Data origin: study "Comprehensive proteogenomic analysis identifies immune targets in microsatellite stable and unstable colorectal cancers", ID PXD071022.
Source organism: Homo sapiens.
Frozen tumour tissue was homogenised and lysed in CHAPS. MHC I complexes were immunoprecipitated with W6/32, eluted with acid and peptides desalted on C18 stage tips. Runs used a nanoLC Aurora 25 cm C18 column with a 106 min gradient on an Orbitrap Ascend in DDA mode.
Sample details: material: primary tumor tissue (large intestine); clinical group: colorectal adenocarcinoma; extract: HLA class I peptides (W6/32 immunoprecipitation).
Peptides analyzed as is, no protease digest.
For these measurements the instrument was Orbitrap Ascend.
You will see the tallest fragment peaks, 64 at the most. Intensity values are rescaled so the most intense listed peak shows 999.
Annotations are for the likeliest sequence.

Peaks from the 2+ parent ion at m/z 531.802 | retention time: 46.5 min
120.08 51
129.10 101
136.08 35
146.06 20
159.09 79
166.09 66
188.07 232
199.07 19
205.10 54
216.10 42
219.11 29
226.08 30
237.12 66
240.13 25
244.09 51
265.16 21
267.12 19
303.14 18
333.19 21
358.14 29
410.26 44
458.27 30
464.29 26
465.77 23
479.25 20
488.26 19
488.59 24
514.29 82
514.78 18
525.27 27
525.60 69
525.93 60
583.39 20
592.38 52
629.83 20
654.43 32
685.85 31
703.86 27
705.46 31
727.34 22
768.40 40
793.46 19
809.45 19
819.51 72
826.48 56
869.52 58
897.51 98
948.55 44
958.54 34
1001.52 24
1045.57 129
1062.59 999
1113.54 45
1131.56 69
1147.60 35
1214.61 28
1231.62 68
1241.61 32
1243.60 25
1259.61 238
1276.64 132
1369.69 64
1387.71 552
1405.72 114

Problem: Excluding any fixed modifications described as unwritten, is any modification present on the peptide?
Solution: Modifications to report: none.

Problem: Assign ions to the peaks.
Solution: 166.09 -> y1 +F; 237.12 -> y2 +A; 464.29 -> y4 +KV; 592.38 -> y5 +K; 705.46 -> y6 +L; 819.51 -> y7 +N; 410.26 -> y7^2+; 948.55 -> y8 +E; 244.09 -> b2 +NE; 358.14 -> b3 +N; 826.48 -> b7; 897.51 -> b8 +A; 219.11 -> y2-H2O; 465.77 -> y8-H2O^2+; 226.08 -> b2-H2O; 809.45 -> b7-NH3; 216.10 -> a2; 869.52 -> a8; 1062.59 -> precursor; 120.08 -> imm(F)

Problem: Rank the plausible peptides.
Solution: NENLKKVAF
Assignment confidence: confident, 99%
Competing matches: none close

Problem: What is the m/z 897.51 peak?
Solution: You are looking at b8 at m/z 897.51, which corresponds to the first 8 residues (NENLKKVA), charge 1+.

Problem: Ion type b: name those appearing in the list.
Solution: b2, b3, b7 and b8.